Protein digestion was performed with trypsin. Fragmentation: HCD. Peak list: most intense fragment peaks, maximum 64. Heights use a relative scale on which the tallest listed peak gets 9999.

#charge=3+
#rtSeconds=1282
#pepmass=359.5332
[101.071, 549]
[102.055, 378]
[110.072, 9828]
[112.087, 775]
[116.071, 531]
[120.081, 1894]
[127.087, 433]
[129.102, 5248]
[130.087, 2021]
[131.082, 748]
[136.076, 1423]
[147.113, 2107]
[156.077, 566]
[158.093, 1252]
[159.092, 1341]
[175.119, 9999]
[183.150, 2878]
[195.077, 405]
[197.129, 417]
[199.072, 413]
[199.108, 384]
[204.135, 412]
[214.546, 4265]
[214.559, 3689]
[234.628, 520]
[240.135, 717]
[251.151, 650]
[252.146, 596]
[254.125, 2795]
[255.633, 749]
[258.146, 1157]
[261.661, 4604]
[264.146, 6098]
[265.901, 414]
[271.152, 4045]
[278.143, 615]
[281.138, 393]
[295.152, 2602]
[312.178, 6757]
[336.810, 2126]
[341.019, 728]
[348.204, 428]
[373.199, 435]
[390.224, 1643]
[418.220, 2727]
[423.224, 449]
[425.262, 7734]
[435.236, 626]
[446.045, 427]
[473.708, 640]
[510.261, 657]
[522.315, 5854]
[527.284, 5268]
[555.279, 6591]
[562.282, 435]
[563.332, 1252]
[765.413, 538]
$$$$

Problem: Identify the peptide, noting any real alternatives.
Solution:
- NRFHPLHR (confident)

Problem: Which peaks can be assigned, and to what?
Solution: 110.072 (imm. H), 112.087 (imm. R-NH3), 120.081 (imm. F), 158.093 (y1-NH3), 175.119 (y1), 251.151 (internal LH), 254.125 (b2-NH3), 261.661 (y4++), 271.152 (b2), 278.143 (b4++), 295.152 (y2-NH3), 312.178 (y2), 348.204 (internal HPL), 390.224 (a3), 418.220 (b3), 425.262 (y3), 522.315 (y4), 527.284 (a4), 555.279 (b4), 765.413 (b6)

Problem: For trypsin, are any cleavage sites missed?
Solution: The sequence shows 1: after R2.

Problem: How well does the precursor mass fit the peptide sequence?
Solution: Referenced to the computed m/z of 359.5335, the error is -0.9 ppm.